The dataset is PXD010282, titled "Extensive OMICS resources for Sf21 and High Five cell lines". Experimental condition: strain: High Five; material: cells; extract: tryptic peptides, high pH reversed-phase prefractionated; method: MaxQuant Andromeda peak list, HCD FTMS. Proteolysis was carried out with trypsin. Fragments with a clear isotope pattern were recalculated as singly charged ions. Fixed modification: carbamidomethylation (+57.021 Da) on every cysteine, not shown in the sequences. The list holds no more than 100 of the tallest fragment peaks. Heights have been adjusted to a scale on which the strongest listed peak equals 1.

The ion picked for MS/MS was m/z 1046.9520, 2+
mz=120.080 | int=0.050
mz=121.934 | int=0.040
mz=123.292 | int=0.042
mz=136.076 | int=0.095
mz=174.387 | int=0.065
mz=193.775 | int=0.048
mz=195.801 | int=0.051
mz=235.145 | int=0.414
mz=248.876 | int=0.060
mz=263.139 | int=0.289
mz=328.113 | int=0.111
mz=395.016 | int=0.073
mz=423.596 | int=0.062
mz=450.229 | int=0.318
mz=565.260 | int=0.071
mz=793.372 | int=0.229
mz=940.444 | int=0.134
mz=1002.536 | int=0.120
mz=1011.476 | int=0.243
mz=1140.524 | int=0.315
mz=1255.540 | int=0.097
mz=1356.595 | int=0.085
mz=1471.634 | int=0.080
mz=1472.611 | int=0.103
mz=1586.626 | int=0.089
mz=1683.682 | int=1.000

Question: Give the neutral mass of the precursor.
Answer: 2091.889 Da, obtained as 2 × (m/z − 1.00728).

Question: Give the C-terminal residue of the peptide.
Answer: Residue: arginine (R).

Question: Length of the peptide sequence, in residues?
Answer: Length: 18 residues.

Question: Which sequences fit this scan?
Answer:
#1 VYFPDDTDEAFEVDSSTR [0.99]

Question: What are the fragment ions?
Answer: immonium F 120.08; immonium Y 136.08; a2 235.15; b2 263.14; PDD internal 328.11; y4 450.23; y5 565.26; y7 793.37; y8 940.44; y9 1011.48; y10 1140.52; y11 1255.54; y12 1356.60; y13 1471.63; y14 1586.63; y15 1683.68

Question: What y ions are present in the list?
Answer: y4, y5, y7, y8, y9, y10, y11, y12, y13, y14 and y15.

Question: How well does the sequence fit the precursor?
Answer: Calculation gives m/z 1046.9527, hence an error of -0.7 ppm.